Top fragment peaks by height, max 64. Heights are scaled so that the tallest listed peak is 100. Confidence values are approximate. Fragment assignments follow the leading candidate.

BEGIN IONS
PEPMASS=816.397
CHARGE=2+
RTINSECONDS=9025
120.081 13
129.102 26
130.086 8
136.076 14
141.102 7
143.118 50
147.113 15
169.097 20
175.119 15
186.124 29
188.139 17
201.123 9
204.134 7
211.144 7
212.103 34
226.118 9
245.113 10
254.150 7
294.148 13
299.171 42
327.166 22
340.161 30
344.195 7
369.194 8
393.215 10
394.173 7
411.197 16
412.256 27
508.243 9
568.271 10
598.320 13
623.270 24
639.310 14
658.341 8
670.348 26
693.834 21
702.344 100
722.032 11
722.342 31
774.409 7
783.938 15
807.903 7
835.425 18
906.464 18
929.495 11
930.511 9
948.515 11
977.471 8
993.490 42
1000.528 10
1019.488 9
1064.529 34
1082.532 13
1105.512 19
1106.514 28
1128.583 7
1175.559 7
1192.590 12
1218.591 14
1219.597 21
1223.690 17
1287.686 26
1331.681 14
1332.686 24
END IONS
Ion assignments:
147.113: y1 +K
294.148: y2 +M(ox)
393.215: y3 +V
508.243: y4 +D
623.270: y5 +D
722.342: y6 +V
835.425: y7 +L
906.464: y8 +A
993.490: y9 +S
1064.529: y10 +A
1192.590: y11 +Q
702.344: y13(2+) +PN
568.271: b5
639.310: b6 +A
129.102: y1-H2O
130.086: y1-NH3
658.341: y6-CH4SO
929.495: y9-CH4SO
1000.528: y10-CH4SO
1128.583: y11-CH4SO
1175.559: y11-NH3
670.348: y13-CH4SO(2+)
693.834: y13-NH3(2+)
201.123: a2
340.161: internal-PNQ
411.197: internal-PNQA
Match: LDPNQASALVDDVM(ox)K
How sure: 99%
Other contenders: n/a
Modifications: oxidation on M14
Formula: C68H114N18O26S
Theoretical neutral mass: 1630.7872 Da
Cleavages seen: 12 of 14
Measured neutral mass: 1630.779 Da
Order not fixed by the main ion series: L1-D2, P3-N4

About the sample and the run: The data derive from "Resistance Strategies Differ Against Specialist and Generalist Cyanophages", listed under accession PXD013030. Sample conditions: organism: Synechococcus; treatment: cyanophage infection. The protease used was trypsin. Acquisition: HCD on Q Exactive.